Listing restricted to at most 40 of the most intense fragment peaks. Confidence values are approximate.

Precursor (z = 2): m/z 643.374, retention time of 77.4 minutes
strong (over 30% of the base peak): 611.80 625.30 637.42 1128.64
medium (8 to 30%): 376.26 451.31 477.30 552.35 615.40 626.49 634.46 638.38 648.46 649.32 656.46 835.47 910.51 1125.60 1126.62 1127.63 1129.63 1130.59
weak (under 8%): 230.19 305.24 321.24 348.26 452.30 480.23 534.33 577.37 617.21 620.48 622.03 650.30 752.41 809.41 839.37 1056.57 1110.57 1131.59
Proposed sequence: (tmtpro)-AAAMGEK(tmtpro)
Match probability: 0.90
Runners-up: none close
Modified residues: a TMTpro tag on the N-terminus and a TMTpro tag on K7
Elemental formula: C43[13C]14H98N10[15N]4O16S
Monoisotopic mass: 1284.7357 Da
Explained intensity: 44%
Bond coverage: 4 of 6
Protein: Kinase suppressor of Ras 1 (KSR1, Q8IVT5)
Protein positions: 8-14
Order not shown by the fragments: A3-M4, G5-E6
Explained peaks:
451.31	y1
637.42	y3
839.37	y5
910.51	y6
376.26	b1
649.32	b4
835.47	b6
620.48	y3-NH3
348.26	a1
634.46	precursor-H2O++
452.30	y1 isotope
638.38	y3 isotope
650.30	b4 isotope

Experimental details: The sample analysed here came from Homo sapiens. Sample details: strain: HEK293; material: streptavidin pulldown of cell lysate; extract: biotinylated proteins (BASU proximity labelling, streptavidin enrichment); mixed conditions: ZIKV sfRNA-BoxB or control RNA motif, Zika virus or mock infection. The digestion used trypsin. The peptide ions were fragmented by CID; the mass spectrometer was Q Exactive HF. Fragment m/z values are accurate only to about 0.5.